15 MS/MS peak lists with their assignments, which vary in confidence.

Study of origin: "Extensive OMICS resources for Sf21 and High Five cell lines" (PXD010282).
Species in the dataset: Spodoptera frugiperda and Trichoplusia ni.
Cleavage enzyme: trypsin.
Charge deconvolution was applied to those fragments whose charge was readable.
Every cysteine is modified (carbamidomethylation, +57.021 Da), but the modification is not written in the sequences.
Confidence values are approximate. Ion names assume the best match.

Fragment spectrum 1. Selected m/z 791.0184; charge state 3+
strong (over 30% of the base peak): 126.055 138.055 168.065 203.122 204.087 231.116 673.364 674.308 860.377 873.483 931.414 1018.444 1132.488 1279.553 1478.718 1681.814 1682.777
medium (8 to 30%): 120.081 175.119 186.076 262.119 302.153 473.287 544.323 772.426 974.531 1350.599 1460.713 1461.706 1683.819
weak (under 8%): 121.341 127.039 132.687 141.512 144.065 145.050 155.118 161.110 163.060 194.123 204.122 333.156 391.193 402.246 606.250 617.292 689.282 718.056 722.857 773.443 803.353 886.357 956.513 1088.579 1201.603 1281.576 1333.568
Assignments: 175.119 [y1] | 402.246 [y3] | 473.287 [y4] | 544.323 [y5] | 673.364 [y6] | 772.426 [y7] | 873.483 [y8] | 974.531 [y9] | 1088.579 [y10] | 262.119 [b2] | 606.250 [b5] | 956.513 [y9-H2O] | 689.282 [b6-H2O] | 138.055 [ox HexNAc fragment] | 144.065 [ox HexNAc fragment] | 168.065 [ox HexNAc-2H2O] | 186.076 [ox HexNAc-H2O] | 204.087 [ox HexNAc] | 1478.718 [Y0] | 1681.814 [Y1] | 120.081 [immonium F]
Top candidate: FNEN[Glycan:HexNAc2Hex3]TTVEAANIR
P(correct): 90%
Could also be: nothing close
Precursor error: +0.0 ppm
Measured neutral mass: 2370.033 Da

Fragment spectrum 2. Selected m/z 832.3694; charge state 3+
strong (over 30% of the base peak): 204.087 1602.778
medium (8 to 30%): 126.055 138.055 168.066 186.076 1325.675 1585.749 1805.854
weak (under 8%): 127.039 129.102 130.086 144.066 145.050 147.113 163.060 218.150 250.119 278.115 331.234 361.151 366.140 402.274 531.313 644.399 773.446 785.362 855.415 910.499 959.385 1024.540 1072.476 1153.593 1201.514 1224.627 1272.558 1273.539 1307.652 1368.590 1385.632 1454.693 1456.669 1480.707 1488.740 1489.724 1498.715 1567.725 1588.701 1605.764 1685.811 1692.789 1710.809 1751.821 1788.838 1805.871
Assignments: 147.113 [y1] | 218.150 [y2] | 331.234 [y3] | 402.274 [y4] | 531.313 [y5] | 644.399 [y6] | 773.446 [y7] | 910.499 [y8] | 1024.540 [y9] | 1153.593 [y10] | 1224.627 [y11] | 1325.675 [y12] | 1488.740 [y13] | 278.115 [b2] | 959.385 [b8] | 1072.476 [b9] | 1201.514 [b10] | 1272.558 [b11] | 1385.632 [b12] | 1456.669 [b13] | 129.102 [y1-H2O] | 130.086 [y1-NH3] | 1307.652 [y12-H2O] | 361.151 [b3-H2O] | 1368.590 [b12-NH3] | 250.119 [a2] | 138.055 [ox HexNAc fragment] | 144.066 [ox HexNAc fragment] | 168.066 [ox HexNAc-2H2O] | 186.076 [ox HexNAc-H2O] | 204.087 [ox HexNAc] | 366.140 [ox HexHexNAc] | 1602.778 [Y0] | 1805.854 [Y1]
Top candidate: N[Glycan:HexNAc2Hex3]YTAENHELEALAK
P(correct): 90%
Could also be: nothing close
Precursor error: +0.2 ppm
Measured neutral mass: 2494.086 Da

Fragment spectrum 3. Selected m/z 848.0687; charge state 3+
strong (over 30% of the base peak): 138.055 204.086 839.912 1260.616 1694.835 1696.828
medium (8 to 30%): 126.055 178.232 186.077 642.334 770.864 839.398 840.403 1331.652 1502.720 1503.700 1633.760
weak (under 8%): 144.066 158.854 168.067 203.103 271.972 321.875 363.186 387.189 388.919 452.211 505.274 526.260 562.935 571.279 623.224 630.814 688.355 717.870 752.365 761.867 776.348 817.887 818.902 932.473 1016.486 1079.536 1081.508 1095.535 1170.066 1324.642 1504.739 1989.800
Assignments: none made
Top candidate: unassigned
Measured neutral mass: 2541.184 Da

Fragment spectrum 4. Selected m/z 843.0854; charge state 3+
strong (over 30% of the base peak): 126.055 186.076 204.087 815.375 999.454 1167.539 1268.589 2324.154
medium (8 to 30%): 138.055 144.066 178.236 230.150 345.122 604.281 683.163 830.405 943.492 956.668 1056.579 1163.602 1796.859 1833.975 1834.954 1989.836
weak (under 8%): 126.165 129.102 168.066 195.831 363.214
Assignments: 604.281 [y5] | 815.375 [y7] | 999.454 [y9] | 1167.539 [y11] | 1268.589 [y12] | 1833.975 [y17] | 830.405 [b7] | 943.492 [b8] | 1056.579 [b9] | 129.102 [y1-H2O] | 345.122 [b3-H2O] | 138.055 [ox HexNAc fragment] | 144.066 [ox HexNAc fragment] | 168.066 [ox HexNAc-2H2O] | 186.076 [ox HexNAc-H2O] | 204.087 [ox HexNAc] | 2324.154 [Y0] | 230.150 [int. TK]
Top candidate: CTTKPIEIITPAPSPNPCEAK and O-linked sugar of composition HexNAc1 (+203.079 Da), position not fixed by the fragments
P(correct): 90%
Could also be: nothing close
Measured neutral mass: 2526.234 Da

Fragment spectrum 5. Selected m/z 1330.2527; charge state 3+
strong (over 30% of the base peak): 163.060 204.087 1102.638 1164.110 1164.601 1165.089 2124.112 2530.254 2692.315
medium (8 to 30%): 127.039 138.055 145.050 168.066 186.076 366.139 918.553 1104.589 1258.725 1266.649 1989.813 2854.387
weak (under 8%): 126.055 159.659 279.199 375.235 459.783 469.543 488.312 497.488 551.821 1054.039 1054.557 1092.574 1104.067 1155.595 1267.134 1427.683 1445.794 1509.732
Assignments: 375.235 [y3] | 918.553 [y8] | 459.783 [y8 2+] | 1102.638 [y10] | 551.821 [y10 2+] | 1258.725 [y12] | 138.055 [ox HexNAc fragment] | 168.066 [ox HexNAc-2H2O] | 186.076 [ox HexNAc-H2O] | 204.087 [ox HexNAc] | 366.139 [ox HexHexNAc] | 1164.110 [Y1 2+] | 1427.683 [Y4 2+] | 2124.112 [Y0] | 2530.254 [Y2] | 2692.315 [Y3] | 2854.387 [Y4]
Top candidate: YVN[Glycan:HexNAc2Hex9]TTTGEGVPSPPVHLTVR
P(correct): 90%
Could also be: nothing close
Precursor error: +0.2 ppm
Measured neutral mass: 3987.736 Da

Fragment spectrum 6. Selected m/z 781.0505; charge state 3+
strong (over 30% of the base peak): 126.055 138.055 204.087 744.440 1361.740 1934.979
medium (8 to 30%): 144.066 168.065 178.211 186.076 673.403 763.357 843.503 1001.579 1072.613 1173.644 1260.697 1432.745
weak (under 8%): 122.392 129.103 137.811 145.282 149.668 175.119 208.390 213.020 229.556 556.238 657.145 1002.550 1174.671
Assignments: 175.119 [y1] | 673.403 [y7] | 744.440 [y8] | 843.503 [y9] | 1001.579 [y11] | 1072.613 [y12] | 1173.644 [y13] | 1260.697 [y14] | 1361.740 [y15] | 556.238 [b6-H2O] | 138.055 [ox HexNAc fragment] | 144.066 [ox HexNAc fragment] | 168.065 [ox HexNAc-2H2O] | 186.076 [ox HexNAc-H2O] | 204.087 [ox HexNAc] | 1934.979 [Y0]
Top candidate: SGEQTATSTASAVAGGATVLR with O-linked sugar of composition HexNAc2 (+406.159 Da); the site is not settled
P(correct): 90%
Could also be: nothing close
Measured neutral mass: 2340.130 Da

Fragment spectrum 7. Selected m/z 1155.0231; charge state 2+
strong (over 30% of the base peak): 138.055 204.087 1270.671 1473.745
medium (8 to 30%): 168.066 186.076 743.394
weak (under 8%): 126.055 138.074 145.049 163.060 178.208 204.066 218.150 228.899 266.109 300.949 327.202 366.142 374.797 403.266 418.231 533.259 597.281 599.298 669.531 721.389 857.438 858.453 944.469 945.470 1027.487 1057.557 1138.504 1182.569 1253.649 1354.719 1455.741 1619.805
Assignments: 218.150 [y2] | 418.231 [y4] | 533.259 [y5] | 743.394 [y7] | 857.438 [y8] | 944.469 [y9] | 1057.557 [y10] | 327.202 [b3] | 721.389 [b7-NH3] | 138.055 [ox HexNAc fragment] | 168.066 [ox HexNAc-2H2O] | 186.076 [ox HexNAc-H2O] | 204.087 [ox HexNAc] | 366.142 [ox HexHexNAc] | 1270.671 [Y0] | 1473.745 [Y1] | 1619.805 [Y1+Fuc] | 945.470 [y9 isotope]
Top candidate: VN[Glycan:HexNAc2Hex3Fuc1]ISNPIDAEAK
P(correct): 90%
Could also be: nothing close
Precursor error: +0.0 ppm
Measured neutral mass: 2308.032 Da

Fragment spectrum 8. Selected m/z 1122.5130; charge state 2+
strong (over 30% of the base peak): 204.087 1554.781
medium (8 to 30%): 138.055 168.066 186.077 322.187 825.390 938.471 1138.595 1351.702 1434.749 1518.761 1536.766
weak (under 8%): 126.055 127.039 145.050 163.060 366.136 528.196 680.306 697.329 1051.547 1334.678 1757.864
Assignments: 322.187 [y2] | 697.329 [y5] | 825.390 [y7] | 938.471 [y8] | 1051.547 [y9] | 1138.595 [y10] | 680.306 [y5-NH3] | 138.055 [ox HexNAc fragment] | 168.066 [ox HexNAc-2H2O] | 186.077 [ox HexNAc-H2O] | 204.087 [ox HexNAc] | 366.136 [ox HexHexNAc] | 528.196 [ox Hex2HexNAc] | 1351.702 [Y0] | 1554.781 [Y1] | 1757.864 [Y2]
Top candidate: N[Glycan:HexNAc2Hex3]VSILGAPYDFR
P(correct): 90%
Could also be: nothing close
Precursor error: +0.5 ppm
Measured neutral mass: 2243.011 Da

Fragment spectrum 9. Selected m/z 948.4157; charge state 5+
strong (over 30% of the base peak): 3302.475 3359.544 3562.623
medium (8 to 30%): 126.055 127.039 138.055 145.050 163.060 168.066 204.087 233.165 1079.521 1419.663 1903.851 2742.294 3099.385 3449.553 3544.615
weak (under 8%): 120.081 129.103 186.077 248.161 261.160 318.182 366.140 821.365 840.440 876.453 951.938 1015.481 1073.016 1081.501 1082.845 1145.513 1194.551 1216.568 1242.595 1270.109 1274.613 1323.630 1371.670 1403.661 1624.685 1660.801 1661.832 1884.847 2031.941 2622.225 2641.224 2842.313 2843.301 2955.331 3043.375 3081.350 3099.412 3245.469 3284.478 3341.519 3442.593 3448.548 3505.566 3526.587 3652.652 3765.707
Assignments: 248.161 [y2] | 876.453 [y8] | 1216.568 [y11] | 1270.109 [y22 2+] | 2955.331 [y26] | 3099.412 [y28] | 1082.845 [y29 3+] | 261.160 [b2] | 318.182 [b3] | 821.365 [b8] | 1274.613 [b12] | 1403.661 [b13] | 1660.801 [b15] | 1242.595 [b22 2+] | 129.103 [y1-H2O] | 2622.225 [y23-H2O] | 233.165 [a2] | 138.055 [ox HexNAc fragment] | 168.066 [ox HexNAc-2H2O] | 186.077 [ox HexNAc-H2O] | 204.087 [ox HexNAc] | 366.140 [ox HexHexNAc] | 3359.544 [Y0] | 3562.623 [Y1] | 3765.707 [Y2] | 120.081 [immonium F]
Top candidate: LFGSDAETPEKVEEKPEEQPQDGEAKN[Glycan:HexNAc2Hex6]ETK
P(correct): 90%
Could also be: nothing close
Precursor error: -0.5 ppm
Measured neutral mass: 4737.042 Da

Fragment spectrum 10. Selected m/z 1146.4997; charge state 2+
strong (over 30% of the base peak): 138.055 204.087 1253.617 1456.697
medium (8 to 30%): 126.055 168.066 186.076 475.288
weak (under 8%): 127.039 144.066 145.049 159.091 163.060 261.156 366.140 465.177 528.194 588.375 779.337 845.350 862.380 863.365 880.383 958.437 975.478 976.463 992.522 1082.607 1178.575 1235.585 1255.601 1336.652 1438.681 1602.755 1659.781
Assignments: 261.156 [y2] | 475.288 [y4] | 588.375 [y5] | 465.177 [b3] | 779.337 [b6] | 880.383 [b7] | 862.380 [b7-H2O] | 863.365 [b7-NH3] | 138.055 [ox HexNAc fragment] | 144.066 [ox HexNAc fragment] | 168.066 [ox HexNAc-2H2O] | 186.076 [ox HexNAc-H2O] | 204.087 [ox HexNAc] | 366.140 [ox HexHexNAc] | 528.194 [ox Hex2HexNAc] | 1253.617 [Y0] | 1456.697 [Y1] | 1602.755 [Y1+Fuc] | 1659.781 [Y2] | 159.091 [immonium W]
Top candidate: DYWSN[Glycan:HexNAc2Hex3Fuc1]ITINK
P(correct): 90%
Could also be: nothing close
Precursor error: +0.4 ppm
Measured neutral mass: 2290.985 Da

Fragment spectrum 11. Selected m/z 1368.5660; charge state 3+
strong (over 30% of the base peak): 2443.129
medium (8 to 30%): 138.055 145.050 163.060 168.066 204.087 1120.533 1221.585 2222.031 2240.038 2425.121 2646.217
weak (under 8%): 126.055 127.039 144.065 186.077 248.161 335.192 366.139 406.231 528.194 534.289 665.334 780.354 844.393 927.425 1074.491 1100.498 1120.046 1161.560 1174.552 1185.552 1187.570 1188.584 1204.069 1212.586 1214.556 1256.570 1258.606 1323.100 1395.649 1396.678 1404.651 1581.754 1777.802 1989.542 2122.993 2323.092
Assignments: none made
Top candidate: no peptide assigned
Measured neutral mass: 4102.676 Da

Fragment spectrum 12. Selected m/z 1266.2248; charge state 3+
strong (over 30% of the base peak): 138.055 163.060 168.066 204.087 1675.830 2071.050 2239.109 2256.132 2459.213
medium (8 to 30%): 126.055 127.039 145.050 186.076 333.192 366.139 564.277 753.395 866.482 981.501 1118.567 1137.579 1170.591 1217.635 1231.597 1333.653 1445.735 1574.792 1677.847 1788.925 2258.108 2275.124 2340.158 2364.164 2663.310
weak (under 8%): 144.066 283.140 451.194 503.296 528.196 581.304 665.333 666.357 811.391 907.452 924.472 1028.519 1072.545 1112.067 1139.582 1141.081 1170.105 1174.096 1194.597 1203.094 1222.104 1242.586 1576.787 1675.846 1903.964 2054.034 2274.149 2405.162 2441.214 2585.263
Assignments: 333.192 [y2] | 503.296 [y4] | 666.357 [y5] | 753.395 [y6] | 866.482 [y7] | 981.501 [y8] | 1118.567 [y9] | 1217.635 [y10] | 1445.735 [y12] | 1574.792 [y13] | 1675.830 [y14] | 1788.925 [y15] | 2071.050 [y18] | 283.140 [b4] | 581.304 [b7] | 811.391 [b9] | 924.472 [b10] | 2054.034 [y18-NH3] | 451.194 [b6-NH3] | 564.277 [b7-NH3] | 665.333 [b8-NH3] | 907.452 [b10-NH3] | 138.055 [ox HexNAc fragment] | 144.066 [ox HexNAc fragment] | 168.066 [ox HexNAc-2H2O] | 186.076 [ox HexNAc-H2O] | 204.087 [ox HexNAc] | 366.139 [ox HexHexNAc] | 528.196 [ox Hex2HexNAc] | 2256.132 [Y0] | 2459.213 [Y1]
Top candidate: GGAPAN[Glycan:HexNAc2Hex7]LTEIDVHDISYGIWK
P(correct): 90%
Could also be: nothing close
Precursor error: +0.5 ppm
Measured neutral mass: 3795.653 Da

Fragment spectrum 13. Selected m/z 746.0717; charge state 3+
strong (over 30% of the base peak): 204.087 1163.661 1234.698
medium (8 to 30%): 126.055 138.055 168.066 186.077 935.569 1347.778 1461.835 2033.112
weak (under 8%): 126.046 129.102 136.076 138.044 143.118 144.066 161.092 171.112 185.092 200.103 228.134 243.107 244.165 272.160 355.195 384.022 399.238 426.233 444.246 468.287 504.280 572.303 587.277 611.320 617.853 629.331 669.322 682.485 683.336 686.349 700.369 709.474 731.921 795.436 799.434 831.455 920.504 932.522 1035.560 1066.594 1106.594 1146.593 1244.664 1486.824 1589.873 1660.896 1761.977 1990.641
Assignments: 244.165 [y2] | 709.474 [y6] | 935.569 [y8] | 468.287 [y8 2+] | 1066.594 [y9] | 1163.661 [y10] | 1234.698 [y11] | 617.853 [y11 2+] | 1347.778 [y12] | 1461.835 [y13] | 1589.873 [y14] | 795.436 [y14 2+] | 1660.896 [y15] | 1761.977 [y16] | 171.112 [b2] | 272.160 [b3] | 444.246 [b5] | 572.303 [b6] | 686.349 [b7] | 799.434 [b8] | 129.102 [y1-H2O] | 355.195 [b4-H2O] | 426.233 [b5-H2O] | 669.322 [b7-NH3] | 143.118 [a2] | 138.055 [ox HexNAc fragment] | 144.066 [ox HexNAc fragment] | 168.066 [ox HexNAc-2H2O] | 186.077 [ox HexNAc-H2O] | 204.087 [ox HexNAc] | 2033.112 [Y0] | 200.103 [int. AQ] | 228.134 [int. NI] | 243.107 [int. QN] | 399.238 [int. EIR]
Top candidate: VATTAQNIAPMPEIRPVPK + O-linked sugar of composition HexNAc1 (+203.079 Da) (site open)
P(correct): 90%
Could also be: nothing close
Measured neutral mass: 2235.193 Da

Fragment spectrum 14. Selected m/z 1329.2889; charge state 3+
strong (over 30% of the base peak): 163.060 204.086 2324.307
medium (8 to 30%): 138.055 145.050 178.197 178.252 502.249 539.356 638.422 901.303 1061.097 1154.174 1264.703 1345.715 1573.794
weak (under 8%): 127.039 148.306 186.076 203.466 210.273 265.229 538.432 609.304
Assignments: none made
Top candidate: no confident match
Measured neutral mass: 3984.845 Da

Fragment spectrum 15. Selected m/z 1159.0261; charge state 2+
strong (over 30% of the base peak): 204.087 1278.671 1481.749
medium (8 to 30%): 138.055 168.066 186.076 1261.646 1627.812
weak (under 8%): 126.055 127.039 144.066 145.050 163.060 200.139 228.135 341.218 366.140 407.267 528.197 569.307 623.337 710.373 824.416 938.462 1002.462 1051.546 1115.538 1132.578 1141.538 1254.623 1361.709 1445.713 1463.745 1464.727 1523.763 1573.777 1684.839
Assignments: 407.267 [y3] | 623.337 [y5] | 710.373 [y6] | 824.416 [y7] | 938.462 [y8] | 1051.546 [y9] | 228.135 [b2] | 341.218 [b3] | 569.307 [b5] | 1132.578 [b10] | 1002.462 [b9-NH3] | 1115.538 [b10-NH3] | 200.139 [a2] | 138.055 [ox HexNAc fragment] | 144.066 [ox HexNAc fragment] | 168.066 [ox HexNAc-2H2O] | 186.076 [ox HexNAc-H2O] | 204.087 [ox HexNAc] | 366.140 [ox HexHexNAc] | 528.197 [ox Hex2HexNAc] | 1278.671 [Y0] | 1481.749 [Y1] | 1627.812 [Y1+Fuc] | 1684.839 [Y2]
Top candidate: NLLNNSSEFLK with an N-glycan of composition HexNAc2Hex3Fuc1 (+1038.375 Da) (unlocalised)
P(correct): 90%
Could also be: nothing close
Measured neutral mass: 2316.038 Da